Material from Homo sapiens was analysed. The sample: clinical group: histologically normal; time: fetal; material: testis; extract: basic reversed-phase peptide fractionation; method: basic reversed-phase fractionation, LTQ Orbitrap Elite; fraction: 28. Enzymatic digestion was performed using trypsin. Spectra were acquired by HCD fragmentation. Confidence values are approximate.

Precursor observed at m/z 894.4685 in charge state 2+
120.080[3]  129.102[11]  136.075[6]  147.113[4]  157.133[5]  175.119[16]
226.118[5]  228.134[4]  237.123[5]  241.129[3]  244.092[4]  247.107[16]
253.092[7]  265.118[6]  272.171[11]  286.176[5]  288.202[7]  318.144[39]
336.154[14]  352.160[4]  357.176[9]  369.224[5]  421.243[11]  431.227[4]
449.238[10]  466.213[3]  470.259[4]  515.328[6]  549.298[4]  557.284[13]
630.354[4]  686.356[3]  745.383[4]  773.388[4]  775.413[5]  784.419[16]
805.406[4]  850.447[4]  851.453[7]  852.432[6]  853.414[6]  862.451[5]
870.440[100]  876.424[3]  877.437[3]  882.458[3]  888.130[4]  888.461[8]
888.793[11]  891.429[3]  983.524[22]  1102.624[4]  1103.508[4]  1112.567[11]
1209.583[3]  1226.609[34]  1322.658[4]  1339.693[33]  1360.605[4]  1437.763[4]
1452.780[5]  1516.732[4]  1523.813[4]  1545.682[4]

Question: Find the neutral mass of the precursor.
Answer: By the relation M = (m/z − 1.00728) × 2, M is 1786.922 Da.

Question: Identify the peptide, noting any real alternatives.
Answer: YTAILNQ[+0.9840]IPSHSSSIR
Estimated probability: 0.98

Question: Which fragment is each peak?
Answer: 136.075 imm. Y | 175.119 y1 | 228.134 internal LN | 237.123 a2 | 244.092 internal NQ[+0.9840] | 247.107 b2-H2O | 265.118 b2 | 286.176 internal TAI | 288.202 y2 | 318.144 b3-H2O | 336.154 b3 | 357.176 internal LNQ[+0.9840] | 421.243 a4 | 431.227 b4-H2O | 449.238 b4 | 470.259 internal ILNQ[+0.9840] | 549.298 y5 | 686.356 y6 | 773.388 y7 | 805.406 b7 | 852.432 y8-H2O | 853.414 y8-NH3 | 870.440 y8 | 983.524 y9 | 1112.567 y10 | 1209.583 y11-NH3 | 1226.609 y11 | 1322.658 y12-NH3 | 1339.693 y12 | 1452.780 y13 | 1523.813 y14